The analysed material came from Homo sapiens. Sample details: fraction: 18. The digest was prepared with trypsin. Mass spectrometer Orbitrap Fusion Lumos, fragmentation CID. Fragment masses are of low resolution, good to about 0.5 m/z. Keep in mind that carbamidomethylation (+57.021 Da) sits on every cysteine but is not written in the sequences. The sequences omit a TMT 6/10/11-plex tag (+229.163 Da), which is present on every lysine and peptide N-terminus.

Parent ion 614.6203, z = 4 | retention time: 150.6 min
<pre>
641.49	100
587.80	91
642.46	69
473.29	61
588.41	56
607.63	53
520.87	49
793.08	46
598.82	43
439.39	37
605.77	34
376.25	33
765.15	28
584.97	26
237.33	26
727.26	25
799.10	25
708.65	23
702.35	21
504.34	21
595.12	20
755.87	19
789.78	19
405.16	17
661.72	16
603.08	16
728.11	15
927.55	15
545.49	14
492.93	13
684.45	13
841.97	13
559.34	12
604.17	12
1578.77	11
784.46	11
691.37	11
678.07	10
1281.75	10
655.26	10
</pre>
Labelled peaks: 376.25 y1 +K; 473.29 y2 +P; 237.33 y2++; 439.39 y6++; 587.80 y9++ +PEA; 708.65 y11++ +QI; 765.15 y12++ +I; 684.45 b4; 927.55 b6 +EN; 520.87 b7++ +I; 584.97 b8++ +Q; 1281.75 b9 +I; 641.49 b9++; 1578.77 b12 +PEA; 789.78 b12++; 755.87 y12-H2O++
Sequence: LLDLENIQIPEAPPPIPK
Certainty: probable, 90%
Could also be: none
Precursor error: +0.7 ppm | Bonds covered: 8 of 17 | From protein: Engulfment and cell motility protein 2 (ELMO2, Q96JJ3) | Residues: 691-708 | Species: Homo sapiens | Residues the ladder does not order: L1-L4, E5-N6, P10-A12, P13-I16